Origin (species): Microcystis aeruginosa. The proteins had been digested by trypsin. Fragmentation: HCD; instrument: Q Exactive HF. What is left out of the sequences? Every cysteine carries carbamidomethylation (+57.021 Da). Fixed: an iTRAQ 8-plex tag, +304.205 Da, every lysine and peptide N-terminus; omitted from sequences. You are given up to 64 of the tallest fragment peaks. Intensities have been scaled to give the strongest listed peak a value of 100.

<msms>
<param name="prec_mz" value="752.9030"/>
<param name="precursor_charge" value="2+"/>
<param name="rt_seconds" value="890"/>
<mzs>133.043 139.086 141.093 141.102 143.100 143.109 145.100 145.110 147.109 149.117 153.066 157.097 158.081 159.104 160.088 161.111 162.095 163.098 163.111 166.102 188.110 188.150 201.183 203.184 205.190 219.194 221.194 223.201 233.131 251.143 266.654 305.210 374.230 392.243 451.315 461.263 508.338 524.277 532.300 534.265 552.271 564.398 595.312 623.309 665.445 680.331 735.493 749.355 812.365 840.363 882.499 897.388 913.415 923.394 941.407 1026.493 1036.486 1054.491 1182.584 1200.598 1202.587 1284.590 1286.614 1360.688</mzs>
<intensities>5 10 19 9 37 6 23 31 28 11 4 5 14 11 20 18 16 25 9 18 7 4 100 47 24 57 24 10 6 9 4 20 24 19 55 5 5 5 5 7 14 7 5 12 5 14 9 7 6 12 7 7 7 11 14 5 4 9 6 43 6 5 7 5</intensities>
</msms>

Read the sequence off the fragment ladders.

The 2+ precursor ion, m/z 752.9030, has neutral mass 1503.791 Da.

y fragments, read from the C-terminus, starting with one water and one proton (19.018):
y1 451.315: +432.297 = K(+304.21)
y2 564.398: +113.083 = L/I
y3 665.445: +101.047 = T
y5 882.499: +217.054 = possibly C(+57.02) + G (order not shown)
Subtract the last y ion from the whole peptide (MH+): 622.30 = a gap of unknown composition

In the b series, reading runs from the N-terminus and begins at a proton (1.007):
b1 392.243: +391.236 = S with the terminal +304.21
b2 552.271: +160.028 = C(+57.02)
b3 623.309: +71.038 = A
b4 680.331: +57.022 = G
b5 840.363: +160.032 = C(+57.02)
b6 941.407: +101.044 = T
b7 1054.491: +113.084 = L/I
From the end of the b ladder to the whole peptide (MH+, less water): 432.30 = K(+304.21)

The spectrum is assigned to SCAGCTIK, calculated mass 1503.800 Da. Telling L from I takes more than these masses.

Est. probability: 0.99
Fragment ions:
mz,ion
451.315,y1
305.210,whole tag
392.243,b1
680.331,b4
941.407,b6
552.271,b2
840.363,b5
623.309,b3
923.394,b6-H2O
1054.491,b7
564.398,y2
913.415,a6
534.265,b2-H2O
882.499,y5
812.365,a5
665.445,y3
595.312,a3
1026.493,a7
133.043,immonium C(cam)
524.277,a2
1036.486,b7-H2O